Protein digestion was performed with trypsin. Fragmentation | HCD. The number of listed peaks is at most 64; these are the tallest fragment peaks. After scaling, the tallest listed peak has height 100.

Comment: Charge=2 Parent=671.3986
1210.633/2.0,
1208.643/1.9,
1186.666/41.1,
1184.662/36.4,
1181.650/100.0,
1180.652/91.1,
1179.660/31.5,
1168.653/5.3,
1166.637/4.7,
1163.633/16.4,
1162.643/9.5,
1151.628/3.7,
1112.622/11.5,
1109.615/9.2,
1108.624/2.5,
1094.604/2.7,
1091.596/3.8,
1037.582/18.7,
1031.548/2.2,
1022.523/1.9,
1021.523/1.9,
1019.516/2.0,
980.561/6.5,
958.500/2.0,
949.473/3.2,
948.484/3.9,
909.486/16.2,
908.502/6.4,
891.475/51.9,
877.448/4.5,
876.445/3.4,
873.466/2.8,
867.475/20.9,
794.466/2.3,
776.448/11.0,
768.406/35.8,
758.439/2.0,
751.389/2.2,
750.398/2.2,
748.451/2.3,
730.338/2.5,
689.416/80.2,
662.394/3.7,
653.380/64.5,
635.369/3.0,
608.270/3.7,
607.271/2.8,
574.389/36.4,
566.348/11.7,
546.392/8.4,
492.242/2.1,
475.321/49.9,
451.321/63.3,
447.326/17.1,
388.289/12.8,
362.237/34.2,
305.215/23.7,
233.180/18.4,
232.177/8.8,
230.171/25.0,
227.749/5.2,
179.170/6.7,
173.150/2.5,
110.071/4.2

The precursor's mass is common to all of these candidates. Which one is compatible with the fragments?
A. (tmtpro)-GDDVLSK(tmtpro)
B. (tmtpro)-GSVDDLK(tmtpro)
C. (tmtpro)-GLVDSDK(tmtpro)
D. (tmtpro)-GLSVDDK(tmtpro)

C
b and y ions matched in the spectrum: 4 for A, 5 for B, 12 for C and 8 for D.

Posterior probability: 99%
Fragment ions: cleaved tag at 305.215, b_1 at 362.237, a_2 at 447.326, y_1 at 451.321, b_2 at 475.321, a_3 at 546.392, y_2 at 566.348, b_3 at 574.389, y_3-H2O at 635.369, y_3 at 653.380, parent-H2O++ at 662.394, b_4 at 689.416, a_5 at 748.451, y_4-H2O at 750.398, b_5-H2O at 758.439, y_4 at 768.406, b_5 at 776.448, y_5 at 867.475, b_6-H2O at 873.466, b_6 at 891.475, y_6 at 980.561